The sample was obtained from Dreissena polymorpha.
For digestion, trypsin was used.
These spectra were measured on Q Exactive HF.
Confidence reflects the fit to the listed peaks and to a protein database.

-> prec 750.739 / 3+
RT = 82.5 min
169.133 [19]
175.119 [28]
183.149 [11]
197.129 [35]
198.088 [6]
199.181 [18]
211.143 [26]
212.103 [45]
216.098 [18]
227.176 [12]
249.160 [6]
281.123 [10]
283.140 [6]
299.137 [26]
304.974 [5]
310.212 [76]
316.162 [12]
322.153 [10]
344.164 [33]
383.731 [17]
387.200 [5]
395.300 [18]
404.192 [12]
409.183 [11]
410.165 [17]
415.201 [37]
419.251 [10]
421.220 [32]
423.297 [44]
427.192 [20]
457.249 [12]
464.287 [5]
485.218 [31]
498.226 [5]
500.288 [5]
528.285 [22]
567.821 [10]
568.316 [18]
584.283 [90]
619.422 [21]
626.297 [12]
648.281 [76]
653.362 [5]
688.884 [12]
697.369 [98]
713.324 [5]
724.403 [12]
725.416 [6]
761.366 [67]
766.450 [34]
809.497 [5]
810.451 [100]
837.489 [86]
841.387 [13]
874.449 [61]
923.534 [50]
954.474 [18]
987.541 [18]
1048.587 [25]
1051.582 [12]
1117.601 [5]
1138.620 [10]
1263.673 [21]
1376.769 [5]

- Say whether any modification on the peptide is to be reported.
  Yes, the peptide is modified: oxidation on M7 and oxidation on M18.

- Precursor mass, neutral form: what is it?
  Applying (m/z − 1.00728) × 3 yields 2249.195 Da.

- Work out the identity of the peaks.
  PV-CO internal = 169.133, y1 = 175.119, a2 = 183.149, PV internal = 197.129, SQ-H2O internal = 198.088, LL-CO internal = 199.181, b2 = 211.143, PN internal = 212.103, SQ internal = 216.098, LL internal = 227.176, PNS-H2O internal = 281.123, APN internal = 283.140, PNS internal = 299.137, b3 = 310.212, y2 = 322.153, PVM(+15.99) internal = 344.164, a4 = 395.300, PVM(+15.99)A internal = 415.201, y3-CH4SO = 421.220, b4 = 423.297, PNSQ internal = 427.192, LPVM(+15.99) internal = 457.249, y3 = 485.218, y4-CH4SO = 584.283, b6 = 619.422, PVM(+15.99)APN internal = 626.297, y4 = 648.281, PNSQLL internal = 653.362, y5-CH4SO = 697.369, y5 = 761.366, b7 = 766.450, a8 = 809.497, y6-CH4SO = 810.451, b8 = 837.489, y6 = 874.449, y7-CH4SO = 923.534, y7 = 987.541, b10 = 1048.587, b11-H2O = 1117.601, y9-CH4SO = 1138.620, b12 = 1263.673, b13 = 1376.769

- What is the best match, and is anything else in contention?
  IPVLPVM(+15.99)APNSQLLLYYM(+15.99)R
How sure: fairly high
Other contenders: PIVLPVM(+15.99)APNSQLLLYYM(+15.99)R, very low
Two adjacent residues could be the other way round.

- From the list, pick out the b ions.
  b2, b3, b4, b6, b7, b8, b10, b12 and b13.